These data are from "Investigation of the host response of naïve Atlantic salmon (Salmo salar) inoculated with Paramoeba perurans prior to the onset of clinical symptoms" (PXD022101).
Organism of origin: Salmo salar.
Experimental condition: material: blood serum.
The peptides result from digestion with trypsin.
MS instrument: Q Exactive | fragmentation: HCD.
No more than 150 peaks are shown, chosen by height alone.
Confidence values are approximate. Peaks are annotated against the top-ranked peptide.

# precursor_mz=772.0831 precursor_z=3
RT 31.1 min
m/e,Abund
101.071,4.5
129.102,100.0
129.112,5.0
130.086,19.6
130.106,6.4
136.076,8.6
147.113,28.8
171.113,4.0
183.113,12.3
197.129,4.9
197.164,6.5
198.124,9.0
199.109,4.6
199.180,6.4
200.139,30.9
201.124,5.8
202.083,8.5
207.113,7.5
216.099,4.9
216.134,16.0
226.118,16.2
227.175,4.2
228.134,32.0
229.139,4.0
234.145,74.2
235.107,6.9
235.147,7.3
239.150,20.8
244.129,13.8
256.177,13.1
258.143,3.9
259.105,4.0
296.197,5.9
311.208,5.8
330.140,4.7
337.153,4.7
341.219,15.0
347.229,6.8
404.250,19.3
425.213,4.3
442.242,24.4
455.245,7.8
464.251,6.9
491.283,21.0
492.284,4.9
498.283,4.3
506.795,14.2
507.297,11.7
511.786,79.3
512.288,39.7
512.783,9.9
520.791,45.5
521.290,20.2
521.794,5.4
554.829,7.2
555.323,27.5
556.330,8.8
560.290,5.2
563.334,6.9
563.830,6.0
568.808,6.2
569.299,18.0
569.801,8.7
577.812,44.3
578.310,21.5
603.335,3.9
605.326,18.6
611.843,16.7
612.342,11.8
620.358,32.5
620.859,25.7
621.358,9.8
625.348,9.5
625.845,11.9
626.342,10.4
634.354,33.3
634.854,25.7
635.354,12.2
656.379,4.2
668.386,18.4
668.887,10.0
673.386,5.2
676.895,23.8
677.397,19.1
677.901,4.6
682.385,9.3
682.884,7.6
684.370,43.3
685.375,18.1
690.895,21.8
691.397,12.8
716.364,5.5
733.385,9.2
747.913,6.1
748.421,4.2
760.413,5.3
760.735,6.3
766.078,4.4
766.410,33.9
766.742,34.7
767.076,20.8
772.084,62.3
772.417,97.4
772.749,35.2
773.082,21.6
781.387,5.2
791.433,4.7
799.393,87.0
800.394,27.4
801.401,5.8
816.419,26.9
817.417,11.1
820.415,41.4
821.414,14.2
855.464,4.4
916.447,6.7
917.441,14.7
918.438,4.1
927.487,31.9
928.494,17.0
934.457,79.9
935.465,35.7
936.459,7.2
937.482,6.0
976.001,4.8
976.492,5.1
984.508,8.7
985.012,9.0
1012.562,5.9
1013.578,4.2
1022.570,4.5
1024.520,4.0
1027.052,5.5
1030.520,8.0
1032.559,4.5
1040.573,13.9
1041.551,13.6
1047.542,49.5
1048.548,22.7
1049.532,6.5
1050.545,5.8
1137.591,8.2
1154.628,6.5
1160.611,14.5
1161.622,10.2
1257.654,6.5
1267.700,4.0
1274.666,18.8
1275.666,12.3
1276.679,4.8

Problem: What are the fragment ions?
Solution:
mz,ion
147.113,y1 +K
234.145,y2 +S
347.229,y3 +I
404.250,y4 +G
491.283,y5 +S
605.326,y6 +N
733.385,y7 +Q
820.415,y8 +S
934.457,y9 +N
1047.542,y10 +L
1274.666,y12 +NL
256.177,b2 +VR
442.242,b4 +GE
555.323,b5 +L
684.370,b6 +E
799.393,b7 +D
927.487,b8 +K
464.251,b8²⁺
1040.573,b9 +I
520.791,b9²⁺
1154.628,b10 +N
577.812,b10²⁺
1267.700,b11 +L
634.354,b11²⁺
690.895,b12²⁺ +L
747.913,b13²⁺ +N
791.433,b14²⁺ +S
855.464,b15²⁺ +Q
984.508,b18²⁺ +NSG
129.102,y1-H2O
130.086,y1-NH3
216.134,y2-H2O
716.364,y7-NH3
916.447,y9-H2O
917.441,y9-NH3
1030.520,y10-NH3
1257.654,y12-NH3
239.150,b2-NH3
425.213,b4-NH3
781.387,b7-H2O
455.245,b8-H2O²⁺
1022.570,b9-H2O
511.786,b9-H2O²⁺
1137.591,b10-NH3
568.808,b10-H2O²⁺
569.299,b10-NH3²⁺
625.348,b11-H2O²⁺
625.845,b11-NH3²⁺
682.385,b12-NH3²⁺
976.001,b18-NH3²⁺
766.078,prec-H2O³⁺
766.410,prec-NH3³⁺
772.084,prec³⁺
171.113,internal GI
183.113,internal IS-H2O
199.180,internal LL-CO
200.139,internal IN-CO
201.124,internal IS
202.083,internal NS
216.099,internal SQ
227.175,internal LL
228.134,internal IN
244.129,internal DK
258.143,internal SGI
259.105,internal NSG
330.140,internal NSQ
341.219,internal INL
101.071,immonium Q
129.112,immonium R
130.106,y1-H2O iso1
229.139,internal IN iso1
235.147,y2 iso1
492.284,y5 iso1
512.288,b9-H2O²⁺ iso1
521.290,b9²⁺ iso1
521.794,b9²⁺ iso2
556.330,b5 iso1
569.801,b10-NH3²⁺ iso1
578.310,b10²⁺ iso1
626.342,b11-NH3²⁺ iso1
634.854,b11²⁺ iso1
635.354,b11²⁺ iso2
682.884,b12-NH3²⁺ iso1
685.375,b6 iso1
691.397,b12²⁺ iso1
748.421,b13²⁺ iso1
766.742,prec-NH3³⁺ iso1
767.076,prec-NH3³⁺ iso2
772.417,prec³⁺ iso1
772.749,prec³⁺ iso2
773.082,prec³⁺ iso3
800.394,b7 iso1
801.401,b7 iso2
821.414,y8 iso1
918.438,y9-NH3 iso1
928.494,b8 iso1
935.465,y9 iso1
985.012,b18²⁺ iso1
1048.548,y10 iso1
1275.666,y12 iso1
1276.679,y12 iso2

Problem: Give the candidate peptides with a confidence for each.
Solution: VRGELEDKINLLNSQNSGISK
P(correct): 99%

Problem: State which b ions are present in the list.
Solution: b2, b4, b5, b6, b7, b8, b9, b10, b11, b12, b13, b14, b15 and b18.

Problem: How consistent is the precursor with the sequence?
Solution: Against the calculated m/z of 772.0836, the error is -0.6 ppm.

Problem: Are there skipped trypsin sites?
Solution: 2 left uncut: after R2 and K8.

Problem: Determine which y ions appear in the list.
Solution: y1, y2, y3, y4, y5, y6, y7, y8, y9, y10 and y12.